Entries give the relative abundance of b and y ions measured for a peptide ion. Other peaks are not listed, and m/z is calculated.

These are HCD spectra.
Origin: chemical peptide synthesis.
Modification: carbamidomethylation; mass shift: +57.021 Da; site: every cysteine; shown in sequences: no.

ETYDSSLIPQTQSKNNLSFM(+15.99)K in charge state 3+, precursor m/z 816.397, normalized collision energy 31
147.113[11] <y(1)>
231.098[22] <b(2)>
294.148[9] <y(2)>
441.217[7] <y(3)>
509.188[4] <b(4)>
528.249[7] <y(4)>
657.330[5] <y(11)²⁺>
721.359[5] <y(12)²⁺>
769.885[100] <y(13)²⁺>
826.427[18] <y(14)²⁺>
869.419[4] <y(7)>
882.969[5] <y(15)²⁺>
909.420[5] <b(8)>
926.485[7] <y(16)²⁺>
970.001[5] <y(17)²⁺>
1027.515[5] <y(18)²⁺>
1084.546[5] <y(9)>
1109.046[4] <y(19)²⁺>
1212.604[5] <y(10)>
1313.652[5] <y(11)>
1538.763[18] <y(13)>

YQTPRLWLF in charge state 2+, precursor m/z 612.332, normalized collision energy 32
166.086[38] <y(1)>
279.170[14] <y(2)>
292.129[44] <b(2)>
393.177[11] <b(3)>
759.415[13] <b(6)>
831.488[73] <y(6)>
932.535[100] <y(7)>
945.494[35] <b(7)>
1058.578[22] <b(8)>
1060.594[12] <y(8)>

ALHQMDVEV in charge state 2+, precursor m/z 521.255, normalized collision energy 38
118.086[71] <y(1)>
185.128[2] <b(2)>
247.129[2] <y(2)>
322.187[73] <b(3)>
348.660[11] <b(6)²⁺>
450.246[52] <b(4)>
581.286[21] <b(5)>
696.313[100] <b(6)>
795.382[23] <b(7)>
924.424[5] <b(8)>

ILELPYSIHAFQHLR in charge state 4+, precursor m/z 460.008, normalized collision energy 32
175.119[15] <y(1)>
213.135[2] <y(3)²⁺>
227.175[29] <b(2)>
234.134[5] <y(5)³⁺>
277.164[1] <y(4)²⁺>
288.203[9] <y(2)>
303.500[2] <y(7)³⁺>
350.698[2] <y(5)²⁺>
356.218[11] <b(3)>
386.217[6] <y(6)²⁺>
424.560[1] <y(10)³⁺>
425.262[17] <y(3)>
454.746[60] <y(7)²⁺>
456.911[76] <y(11)³⁺>
469.302[1] <b(4)>
494.605[1] <y(12)³⁺>
511.288[10] <y(8)²⁺>
553.320[20] <y(4)>
554.804[53] <y(9)²⁺>
566.355[1] <b(5)>
636.336[62] <y(10)²⁺>
684.862[100] <y(11)²⁺>
700.389[37] <y(5)>
741.404[11] <y(12)²⁺>
771.426[55] <y(6)>
805.926[2] <y(13)²⁺>
908.485[44] <y(7)>
1021.569[7] <y(8)>
1108.601[12] <y(9)>
1271.664[3] <y(10)>
1368.717[1] <y(11)>

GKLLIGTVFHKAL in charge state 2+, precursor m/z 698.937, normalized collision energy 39
132.102[4] <y(1)>
186.124[100] <b(2)>
203.139[1] <y(2)>
299.208[70] <b(3)>
331.234[28] <y(3)>
412.292[35] <b(4)>
468.293[23] <y(4)>
525.376[4] <b(5)>
615.361[9] <y(5)>
714.430[2] <y(6)>
815.477[2] <y(7)>
872.499[10] <y(8)>
985.583[8] <y(9)>
1098.667[5] <y(10)>
1211.751[2] <y(11)>